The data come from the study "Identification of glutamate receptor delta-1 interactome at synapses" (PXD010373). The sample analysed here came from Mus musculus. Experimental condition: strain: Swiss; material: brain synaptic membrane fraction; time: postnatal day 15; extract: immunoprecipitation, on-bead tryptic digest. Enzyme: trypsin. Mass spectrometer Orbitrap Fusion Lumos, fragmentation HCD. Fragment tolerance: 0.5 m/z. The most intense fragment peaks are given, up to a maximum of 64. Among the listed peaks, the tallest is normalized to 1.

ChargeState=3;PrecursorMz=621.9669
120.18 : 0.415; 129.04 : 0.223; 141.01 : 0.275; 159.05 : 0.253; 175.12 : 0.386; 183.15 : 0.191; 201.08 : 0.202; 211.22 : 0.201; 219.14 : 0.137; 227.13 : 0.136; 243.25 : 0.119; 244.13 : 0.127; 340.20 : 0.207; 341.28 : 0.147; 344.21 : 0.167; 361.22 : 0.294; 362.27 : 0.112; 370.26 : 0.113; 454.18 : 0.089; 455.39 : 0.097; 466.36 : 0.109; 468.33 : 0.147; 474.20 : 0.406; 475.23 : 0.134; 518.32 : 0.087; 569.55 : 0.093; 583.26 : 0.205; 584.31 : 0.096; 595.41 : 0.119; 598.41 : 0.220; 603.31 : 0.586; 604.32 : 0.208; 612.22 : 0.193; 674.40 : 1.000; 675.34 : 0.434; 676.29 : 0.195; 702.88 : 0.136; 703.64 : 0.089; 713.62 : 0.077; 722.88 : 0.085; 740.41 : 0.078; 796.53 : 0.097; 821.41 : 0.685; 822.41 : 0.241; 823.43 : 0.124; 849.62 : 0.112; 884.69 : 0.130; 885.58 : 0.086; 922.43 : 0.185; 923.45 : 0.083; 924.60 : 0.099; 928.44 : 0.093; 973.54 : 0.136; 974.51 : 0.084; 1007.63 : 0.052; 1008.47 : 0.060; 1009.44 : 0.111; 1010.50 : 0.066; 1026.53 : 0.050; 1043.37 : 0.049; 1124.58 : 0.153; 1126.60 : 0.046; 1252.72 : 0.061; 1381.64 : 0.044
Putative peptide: GTNPLEQDSTFAELWR
Certainty: confident, 99%
Modifications: none | Molecular formula: C82H122N22O28 | Monoisotopic mass: 1862.8799 Da | Matched intensity: 57% | Cleavages seen: 13 of 15 | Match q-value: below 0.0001 | Protein match: Glutamate receptor ionotropic, delta-1 (Grid1, Q61627) | Residues: 695-710 | Species: Mus musculus
Ions assigned:
120.18 : 0.415 "imm. F"; 129.04 : 0.223 "?"; 141.01 : 0.275 "b2-H2O"; 159.05 : 0.253 "?"; 175.12 : 0.386 "y1"; 183.15 : 0.191 "?"; 201.08 : 0.202 "?"; 211.22 : 0.201 "?"; 219.14 : 0.137 "?"; 227.13 : 0.136 "?"; 243.25 : 0.119 "?"; 244.13 : 0.127 "?"; 340.20 : 0.207 "?"; 341.28 : 0.147 "?"; 344.21 : 0.167 "y2-NH3"; 361.22 : 0.294 "y2"; 362.27 : 0.112 "?"; 370.26 : 0.113 "b4"; 454.18 : 0.089 "?"; 455.39 : 0.097 "?"; 466.36 : 0.109 "?"; 468.33 : 0.147 "?"; 474.20 : 0.406 "y3"; 475.23 : 0.134 "y3+i"; 518.32 : 0.087 "?"; 569.55 : 0.093 "?"; 583.26 : 0.205 "?"; 584.31 : 0.096 "?"; 595.41 : 0.119 "?"; 598.41 : 0.220 "?"; 603.31 : 0.586 "y4"; 604.32 : 0.208 "y4+i"; 612.22 : 0.193 "b6"; 674.40 : 1.000 "y5"; 675.34 : 0.434 "y5+i"; 676.29 : 0.195 "?"; 702.88 : 0.136 "?"; 703.64 : 0.089 "?"; 713.62 : 0.077 "?"; 722.88 : 0.085 "?"; 740.41 : 0.078 "b7"; 796.53 : 0.097 "y13(2+)"; 821.41 : 0.685 "y6"; 822.41 : 0.241 "y6+i"; 823.43 : 0.124 "?"; 849.62 : 0.112 "?"; 884.69 : 0.130 "?"; 885.58 : 0.086 "?"; 922.43 : 0.185 "y7"; 923.45 : 0.083 "y7+i"; 924.60 : 0.099 "?"; 928.44 : 0.093 "?"; 973.54 : 0.136 "?"; 974.51 : 0.084 "?"; 1007.63 : 0.052 "?"; 1008.47 : 0.060 "?"; 1009.44 : 0.111 "y8"; 1010.50 : 0.066 "y8+i"; 1026.53 : 0.050 "b10-NH3"; 1043.37 : 0.049 "b10"; 1124.58 : 0.153 "y9"; 1126.60 : 0.046 "?"; 1252.72 : 0.061 "y10"; 1381.64 : 0.044 "y11"